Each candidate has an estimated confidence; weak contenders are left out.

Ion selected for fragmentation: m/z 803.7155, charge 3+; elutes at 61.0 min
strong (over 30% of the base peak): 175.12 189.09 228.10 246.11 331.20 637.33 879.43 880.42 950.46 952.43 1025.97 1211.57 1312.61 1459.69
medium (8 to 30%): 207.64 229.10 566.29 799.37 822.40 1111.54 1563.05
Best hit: TSGIFGYSHFTGGFAGGQAEYVR (high, 99%)
Formula: C110H153N29O33 | Intensity explained: 73% | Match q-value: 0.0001 | Organism: Aspergillus brasiliensis | Residues the ladder does not order: T1-S2, G6-T11, G17-Q18, E20-V22
Fragment assignments:
- y1, 175.12
- y4, 566.29
- y5, 637.33
- y7, 822.40
- y8, 879.43
- y9, 950.46
- y12, 1211.57
- y18 2+, 952.43
- y19 2+, 1025.97
- b2, 189.09
- b3, 246.11
- b13, 1312.61
- b3-H2O, 228.10

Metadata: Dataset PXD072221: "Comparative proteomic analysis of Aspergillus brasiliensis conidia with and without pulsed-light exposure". The sample under study is from Aspergillus brasiliensis CBS 101740. Sample details: strain: CBS 101740; material: conidia; treatment: untreated control; dose: 0 J/cm2. For digestion, trypsin was used. The instrument in this experiment was Q Exactive HF.